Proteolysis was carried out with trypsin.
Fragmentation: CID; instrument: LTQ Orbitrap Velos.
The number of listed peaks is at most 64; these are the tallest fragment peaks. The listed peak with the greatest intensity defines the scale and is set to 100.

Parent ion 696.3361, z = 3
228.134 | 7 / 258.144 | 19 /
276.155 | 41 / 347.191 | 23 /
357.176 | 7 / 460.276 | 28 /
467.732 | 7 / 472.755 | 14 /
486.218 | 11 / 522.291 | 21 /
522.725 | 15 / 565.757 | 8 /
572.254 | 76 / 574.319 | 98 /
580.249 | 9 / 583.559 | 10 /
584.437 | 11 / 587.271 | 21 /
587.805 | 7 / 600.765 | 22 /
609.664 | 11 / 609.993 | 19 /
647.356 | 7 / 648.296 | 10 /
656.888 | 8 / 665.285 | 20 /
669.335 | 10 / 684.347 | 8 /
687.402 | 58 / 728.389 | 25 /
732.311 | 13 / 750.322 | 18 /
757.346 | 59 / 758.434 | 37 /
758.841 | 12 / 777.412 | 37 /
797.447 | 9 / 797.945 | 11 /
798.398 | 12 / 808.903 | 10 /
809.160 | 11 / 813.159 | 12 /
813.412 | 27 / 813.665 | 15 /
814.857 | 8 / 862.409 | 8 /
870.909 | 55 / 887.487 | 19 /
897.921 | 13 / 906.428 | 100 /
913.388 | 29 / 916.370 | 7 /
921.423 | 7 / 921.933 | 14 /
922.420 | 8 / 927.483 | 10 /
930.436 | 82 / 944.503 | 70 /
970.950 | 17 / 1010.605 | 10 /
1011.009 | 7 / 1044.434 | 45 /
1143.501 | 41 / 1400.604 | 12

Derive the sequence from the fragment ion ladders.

Precursor neutral mass is 2085.986 Da (m/z 696.3361, charge state 3+).

y series (read from the C-terminus; start 19.018, water plus a proton):
y2 276.155: +257.137 = a mass that would fit E + K, or R + T
y3 347.191: +71.036 = A
y4 460.276: +113.085 = L/I
y5 574.319: +114.043 = N
y6 687.402: +113.083 = L/I
y7 758.434: +71.032 = A
y8 887.487: +129.053 = E
y9 944.503: +57.016 = G
MH+ - last y ion: 1142.49 = a gap that this step does not resolve

For the b series, read from the N-terminus and start from a proton (1.007):
b2 228.134: +227.127 = a mass that would fit A + R, or L/I + N, or Q + V
b3 357.176: +129.042 = E
b4 486.218: +129.042 = E
b5 587.271: +101.053 = T
b6 750.322: +163.051 = Y
b7 913.388: +163.066 = Y
b8 1044.434: +131.046 = M
b9 1143.501: +99.067 = V
b 1400.604: +257.103 = a mass that would fit A + W, or E + Q

So far the sequence reads [227.127 Da]EETYYMVGEALNLA[257.137 Da], with masses in place of the unread parts. Each L may be isoleucine.

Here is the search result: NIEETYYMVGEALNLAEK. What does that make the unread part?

- NI: calculated 227.127, observed 227.127
- EK: calculated 257.138, observed 257.137
Calculated mass 2085.993 Da; observed 2085.986 Da.

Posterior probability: 99%
Assigned peaks:
574.319: y5
930.436: y16²⁺
944.503: y9
687.402: y6
1044.434: b8
1143.501: b9
276.155: y2
758.434: y7
913.388: b7
460.276: y4
347.191: y3
522.291: y10²⁺
587.271: b5
258.144: y2-H2O
887.487: y8
750.322: b6
921.933: y16-NH3²⁺
472.755: y9²⁺
732.311: b6-H2O
1400.604: b12
486.218: b4
669.335: y12²⁺
927.483: y9-NH3
921.423: y16-H2O²⁺
357.176: b3
228.134: b2
587.805: y11²⁺